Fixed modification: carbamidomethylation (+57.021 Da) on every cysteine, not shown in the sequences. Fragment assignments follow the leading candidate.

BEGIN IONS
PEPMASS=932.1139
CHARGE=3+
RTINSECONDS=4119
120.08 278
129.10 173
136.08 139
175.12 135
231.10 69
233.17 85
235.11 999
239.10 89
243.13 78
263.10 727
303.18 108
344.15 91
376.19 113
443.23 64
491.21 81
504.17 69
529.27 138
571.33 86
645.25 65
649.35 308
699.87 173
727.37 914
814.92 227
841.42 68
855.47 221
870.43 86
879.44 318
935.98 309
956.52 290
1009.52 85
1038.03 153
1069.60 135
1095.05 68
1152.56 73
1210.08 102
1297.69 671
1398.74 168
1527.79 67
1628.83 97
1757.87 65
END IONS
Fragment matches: immonium F (120.08), y1 (175.12), int ET (231.10), a2 (235.11), int IE (243.13), b2 (263.10), y3 (303.18), int LDD (344.15), b3 (376.19), int TPML (443.23), b4 (491.21), y5 (529.27), int PMLTK (571.33), y12²⁺ (649.35), y13²⁺ (699.87), y7 (727.37), y15²⁺ (814.92), y8 (855.47), y16-H2O²⁺ (870.43), y16²⁺ (879.44), y17²⁺ (935.98), y9 (956.52), y18²⁺ (1009.52), y19²⁺ (1038.03), y10 (1069.60), y20²⁺ (1095.05), y21²⁺ (1152.56), y22²⁺ (1210.08), y12 (1297.69), y13 (1398.74), y14 (1527.79), y15 (1628.83), y16 (1757.87)
Peptide: DFLDDNGFIETETPMLTKPTPEGAR
Estimated probability: 0.99
Other candidates: none found
Modified residues: none
Formula: C122H188N30O43S
Theoretical neutral mass: 2793.3167 Da
Precursor mass error: +1.1 ppm
Observed mass: 2793.320 Da
Order not fixed by the main ion series: D1-F2, P14-M15, P19-T20, P21-E22, G23-A24

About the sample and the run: Proteolysis was carried out with trypsin. Spectra from Orbitrap Exploris 480, fragmentation method HCD.